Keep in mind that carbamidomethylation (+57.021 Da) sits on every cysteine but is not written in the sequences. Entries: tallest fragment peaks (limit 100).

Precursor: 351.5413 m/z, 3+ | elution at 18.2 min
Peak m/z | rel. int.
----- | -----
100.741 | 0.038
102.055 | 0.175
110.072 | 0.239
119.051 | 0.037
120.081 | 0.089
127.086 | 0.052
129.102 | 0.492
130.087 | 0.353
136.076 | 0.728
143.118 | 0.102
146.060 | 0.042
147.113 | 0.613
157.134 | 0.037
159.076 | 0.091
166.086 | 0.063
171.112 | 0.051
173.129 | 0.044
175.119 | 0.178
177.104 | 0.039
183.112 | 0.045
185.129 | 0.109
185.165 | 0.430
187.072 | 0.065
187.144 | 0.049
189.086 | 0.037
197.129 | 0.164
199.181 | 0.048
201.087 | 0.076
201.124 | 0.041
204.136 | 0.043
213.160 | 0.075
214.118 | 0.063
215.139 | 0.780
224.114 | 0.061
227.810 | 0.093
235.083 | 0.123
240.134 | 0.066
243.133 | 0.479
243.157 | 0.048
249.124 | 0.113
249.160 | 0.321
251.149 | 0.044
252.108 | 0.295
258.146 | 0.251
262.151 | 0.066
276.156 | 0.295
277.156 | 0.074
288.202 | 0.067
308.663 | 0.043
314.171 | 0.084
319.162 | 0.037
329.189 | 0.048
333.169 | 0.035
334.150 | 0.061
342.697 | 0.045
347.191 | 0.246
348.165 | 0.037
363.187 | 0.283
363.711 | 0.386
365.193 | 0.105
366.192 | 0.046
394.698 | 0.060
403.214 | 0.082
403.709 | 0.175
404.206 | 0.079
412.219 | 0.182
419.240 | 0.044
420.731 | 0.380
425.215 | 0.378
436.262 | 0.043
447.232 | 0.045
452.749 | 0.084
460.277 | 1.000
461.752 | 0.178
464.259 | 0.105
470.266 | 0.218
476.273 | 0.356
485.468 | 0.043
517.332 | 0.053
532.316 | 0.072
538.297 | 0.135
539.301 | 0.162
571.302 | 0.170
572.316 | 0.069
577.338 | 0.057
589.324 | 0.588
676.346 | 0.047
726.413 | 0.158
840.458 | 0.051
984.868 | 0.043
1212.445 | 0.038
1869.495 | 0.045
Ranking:
1. LVNHIISEK [99%]
Mods: none
Molecular formula: C47H81N13O14
Theoretical neutral mass: 1051.6026 Da
Explained intensity: 37%
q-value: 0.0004
Precursor neutral mass: 1051.602 Da
Annotated peaks: 147.11 (y(1)), 129.10 (y(1)-H2O), 185.17 (a(2)), 363.71 (y(6)(2+)), 420.73 (y(7)(2+)), 476.27 (y(4)), 130.09 (y(1)-NH3), 276.16 (y(2)), 363.19 (y(3)), 258.15 (y(2)-H2O), 110.07 (Imm-H), 470.27 (y(8)(2+)), 412.22 (y(7)-NH3(2+)), 461.75 (y(8)-NH3(2+)), 102.06 (Imm-E), 726.41 (y(6)), 365.19 (NHI internal), 464.26 (b(4)), 213.16 (b(2)), 577.34 (b(5)), 840.46 (y(7)), 447.23 (b(4)-NH3)

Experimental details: Protease: trypsin. MS used: Q Exactive.